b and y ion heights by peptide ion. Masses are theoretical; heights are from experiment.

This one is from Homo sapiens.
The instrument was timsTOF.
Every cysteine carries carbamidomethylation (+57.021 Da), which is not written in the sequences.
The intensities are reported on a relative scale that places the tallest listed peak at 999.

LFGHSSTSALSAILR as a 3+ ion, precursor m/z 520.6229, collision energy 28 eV
288.203 (417) y(2) | 401.287 (268) y(3) | 455.240 (263) b(4) |
472.324 (303) y(4) | 542.272 (605) b(5) | 559.356 (999) y(5) |
629.304 (148) b(6) | 672.440 (679) y(6) | 723.889 (451) y(14)²⁺ |
730.352 (183) b(7) | 743.477 (308) y(7) | 817.384 (280) b(8) |
830.509 (166) y(8) | 888.421 (422) b(9) | 1001.505 (74) b(10)

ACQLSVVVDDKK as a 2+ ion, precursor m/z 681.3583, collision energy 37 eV
232.075 (230) b(2) | 275.208 (205) y(2) | 360.134 (999) b(3) |
390.235 (341) y(3) | 473.218 (474) b(4) | 505.262 (406) y(4) |
560.250 (260) b(5) | 604.330 (495) y(5) | 659.318 (137) b(6) |
703.398 (717) y(6) | 758.387 (90) b(7) | 802.467 (324) y(7) |
889.499 (969) y(8) | 1002.583 (38) y(9) | 1087.509 (282) b(10) |
1130.642 (175) y(10)

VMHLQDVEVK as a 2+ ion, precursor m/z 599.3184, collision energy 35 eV
368.175 (463) b(3) | 474.292 (445) y(4) | 481.259 (999) b(4) |
589.319 (500) y(5) | 609.318 (307) b(5) | 717.378 (488) y(6) |
724.345 (367) b(6) | 823.413 (295) b(7) | 830.462 (644) y(7) |
952.456 (349) b(8) | 967.521 (313) y(8)

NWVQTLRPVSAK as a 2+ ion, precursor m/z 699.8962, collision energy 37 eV
400.198 (216) b(3) | 501.303 (630) y(5) | 528.257 (397) b(4) |
657.404 (267) y(6) | 770.488 (244) y(7) | 871.536 (999) y(8) |
898.489 (267) b(7) | 999.595 (471) y(9) | 1098.663 (454) y(10)

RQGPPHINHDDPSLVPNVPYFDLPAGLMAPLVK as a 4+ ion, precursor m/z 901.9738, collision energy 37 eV
456.318 (429) y(4) | 498.799 (826) y(10)²⁺ | 555.341 (589) y(11)²⁺ |
634.300 (890) b(11)²⁺ | 658.396 (557) y(6) | 726.342 (397) b(13)²⁺ |
782.884 (410) b(14)²⁺ | 816.447 (999) y(15)²⁺ | 828.501 (64) y(8) |
832.419 (608) b(15)²⁺ | 865.981 (359) y(16)²⁺ | 899.538 (333) y(9) |
900.480 (685) b(8) | 937.966 (461) b(17)²⁺ | 971.529 (704) y(18)²⁺ |
987.501 (743) b(18)²⁺ | 996.591 (647) y(10) | 1117.559 (506) b(20)²⁺ |
1224.702 (243) y(12) | 1267.593 (448) b(11) | 1305.148 (487) b(23)²⁺ |
1371.771 (199) y(13) | 1631.887 (166) y(15)

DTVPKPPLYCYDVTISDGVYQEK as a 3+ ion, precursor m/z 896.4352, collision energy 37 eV
276.155 (360) y(2) | 316.150 (809) b(3) | 404.214 (493) y(3) |
519.759 (999) y(9)²⁺ | 541.298 (373) b(5) | 567.277 (436) y(4) |
586.294 (266) b(10)²⁺ | 638.351 (278) b(6) | 666.346 (152) y(5) |
667.826 (594) b(11)²⁺ | 723.367 (487) y(6) | 725.340 (316) b(12)²⁺ |
774.874 (531) b(13)²⁺ | 825.398 (512) b(14)²⁺ | 838.394 (70) y(7) |
848.488 (405) b(8) | 881.940 (740) b(15)²⁺ | 925.426 (619) y(8) |
925.456 (322) b(16)²⁺ | 1011.551 (82) b(9) | 1038.510 (613) y(9) |
1139.558 (367) y(10) | 1171.582 (531) b(10) | 1186.578 (613) y(20)²⁺ |
1236.112 (607) y(21)²⁺ | 1271.096 (436) b(22)²⁺ | 1334.645 (139) b(11) |
1676.747 (291) y(14)

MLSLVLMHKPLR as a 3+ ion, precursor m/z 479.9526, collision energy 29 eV
325.708 (620) y(5)²⁺ | 332.164 (208) b(3) | 385.256 (234) y(3) |
391.229 (368) y(6)²⁺ | 447.771 (999) y(7)²⁺ | 497.305 (513) y(8)²⁺ |
513.351 (312) y(4) | 527.301 (223) b(9)²⁺ | 553.847 (379) y(9)²⁺ |
597.363 (345) y(10)²⁺ | 650.410 (523) y(5) | 653.905 (371) y(11)²⁺ |
781.450 (264) y(6) | 894.534 (323) y(7) | 993.603 (33) y(8) |
1193.719 (264) y(10)

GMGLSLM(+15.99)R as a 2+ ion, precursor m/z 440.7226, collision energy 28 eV
322.154 (478) y(2) | 435.238 (589) y(3) | 522.270 (999) y(4) |
635.354 (580) y(5) | 692.376 (230) y(6) | 823.416 (435) y(7)

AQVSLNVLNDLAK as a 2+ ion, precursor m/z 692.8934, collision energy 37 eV
299.171 (448) b(3) | 386.203 (461) b(4) | 446.261 (340) y(4) |
560.304 (448) y(5) | 673.388 (999) y(6) | 712.399 (500) b(7) |
772.456 (500) y(7) | 825.483 (301) b(8) | 886.499 (480) y(8) |
999.583 (307) y(9) | 1086.615 (506) y(10) | 1185.684 (410) y(11)

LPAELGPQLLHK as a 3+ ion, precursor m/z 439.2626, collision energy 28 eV
284.172 (508) y(2) | 368.229 (833) y(6)²⁺ | 397.256 (710) y(3) |
411.224 (570) b(4) | 510.340 (456) y(4) | 581.329 (780) b(6) |
638.398 (324) y(5) | 735.451 (298) y(6) | 792.473 (412) y(7) |
905.557 (999) y(8) | 1034.599 (473) y(9) | 1105.636 (386) y(10)

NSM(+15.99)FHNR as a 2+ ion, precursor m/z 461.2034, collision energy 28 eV
202.082 (357) b(2) | 289.162 (469) y(2) | 349.118 (968) b(3) |
426.221 (571) y(3) | 573.289 (999) y(4) | 720.325 (673) y(5) |
807.357 (428) y(6)

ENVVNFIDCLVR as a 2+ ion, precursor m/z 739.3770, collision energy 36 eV
244.093 (451) b(2) | 343.161 (519) b(3) | 387.271 (423) y(3) |
442.230 (437) b(4) | 547.302 (677) y(4) | 556.273 (106) b(5) |
662.329 (864) y(5) | 703.341 (288) b(6) | 775.413 (173) y(6) |
816.425 (207) b(7) | 922.482 (999) y(7) | 1036.524 (408) y(8) |
1135.593 (389) y(9) | 1234.661 (130) y(10)

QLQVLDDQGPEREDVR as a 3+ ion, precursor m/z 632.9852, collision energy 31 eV
274.187 (460) y(2) | 370.208 (544) b(3) | 543.270 (696) y(9)²⁺ |
658.297 (999) y(11)²⁺ | 714.839 (629) y(12)²⁺ | 764.374 (623) y(13)²⁺ |
803.401 (286) y(6) | 828.403 (410) y(14)²⁺ | 884.945 (376) y(15)²⁺